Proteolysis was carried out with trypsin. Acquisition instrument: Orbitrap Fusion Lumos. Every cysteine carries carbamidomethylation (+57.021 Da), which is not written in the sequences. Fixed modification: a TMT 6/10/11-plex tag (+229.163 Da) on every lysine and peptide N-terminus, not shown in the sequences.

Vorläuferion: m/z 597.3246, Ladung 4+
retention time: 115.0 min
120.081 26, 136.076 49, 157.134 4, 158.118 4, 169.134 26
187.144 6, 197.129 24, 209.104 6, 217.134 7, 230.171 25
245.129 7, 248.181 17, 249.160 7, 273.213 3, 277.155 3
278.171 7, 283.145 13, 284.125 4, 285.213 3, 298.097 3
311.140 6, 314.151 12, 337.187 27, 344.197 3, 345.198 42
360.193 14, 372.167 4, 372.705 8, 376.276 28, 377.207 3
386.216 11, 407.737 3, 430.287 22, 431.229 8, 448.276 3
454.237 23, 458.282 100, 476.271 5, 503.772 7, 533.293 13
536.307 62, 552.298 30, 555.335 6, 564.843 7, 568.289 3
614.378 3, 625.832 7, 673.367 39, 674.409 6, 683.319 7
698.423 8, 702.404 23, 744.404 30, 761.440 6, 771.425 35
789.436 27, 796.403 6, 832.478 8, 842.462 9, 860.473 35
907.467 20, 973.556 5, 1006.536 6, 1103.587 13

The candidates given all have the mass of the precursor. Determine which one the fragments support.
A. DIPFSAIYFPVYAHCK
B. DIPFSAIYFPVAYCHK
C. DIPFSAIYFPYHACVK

Candidate A: DIPFSAIYFPVYAHCK. Matched b and y ions per candidate: 20 for A, 18 for B and 14 for C.

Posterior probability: 0.99
Fragment assignments: 120.08 F immonium, 136.08 Y immonium, 169.13 internal PV-CO, 197.13 internal PV, 209.10 internal AH, 217.13 internal PF-CO, 230.17 whole tag, 245.13 internal PF, 249.16 internal IY-CO, 277.16 internal IY, 283.15 internal YF-CO, 298.10 internal HC, 311.14 internal YF, 337.19 y3²⁺, 344.20 internal FPV, 345.20 b1, 360.19 internal PVY, 372.17 internal YAH, 372.71 y4²⁺, 376.28 y1, 430.29 a2, 431.23 internal PVYA, 454.24 y5²⁺, 458.28 b2, 503.77 y6²⁺, 536.31 y2, 552.30 y7²⁺, 555.34 b3, 568.29 internal PVYAH, 625.83 y8²⁺, 673.37 y3, 674.41 a4, 702.40 b4, 744.40 y4, 761.44 a5, 771.43 b5-H2O, 789.44 b5, 832.48 a6, 842.46 b6-H2O, 860.47 b6, 907.47 y5, 973.56 b7, 1006.54 y6, 1103.59 y7